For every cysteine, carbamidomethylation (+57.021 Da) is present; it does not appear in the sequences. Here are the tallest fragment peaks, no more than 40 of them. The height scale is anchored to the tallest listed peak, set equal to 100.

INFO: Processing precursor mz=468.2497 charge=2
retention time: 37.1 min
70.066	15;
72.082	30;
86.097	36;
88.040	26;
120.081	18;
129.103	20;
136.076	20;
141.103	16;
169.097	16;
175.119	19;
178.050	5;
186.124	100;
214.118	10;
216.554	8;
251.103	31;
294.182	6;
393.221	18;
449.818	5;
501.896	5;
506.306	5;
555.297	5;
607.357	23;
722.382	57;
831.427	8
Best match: NVDTIFAR
Probability correct: 99%
Mods: none | Molecular formula: C41H66N12O13 | Calculated monoisotopic mass: 934.4872 Da | Error: -2.5 ppm | Explained intensity: 68% | Precursor neutral mass: 934.485 Da
Annotation:
V immonium 72.082
L/I immonium 86.097
D immonium 88.040
F immonium 120.081
y1 175.119
a2 186.124
b2 214.118
y3 393.221
y4 506.306
y5 607.357
y6 722.382

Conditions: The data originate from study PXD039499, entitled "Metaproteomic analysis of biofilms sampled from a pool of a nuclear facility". Sample conditions: organism: biofilm bacterial community (Sphingomonas, Caulobacter, Acidovorax); material: biofilm scraped from pool wall; setting: storage pool for radioactive materials in a nuclear facility. enzyme=trypsin. The spectra were recorded on Q Exactive HF.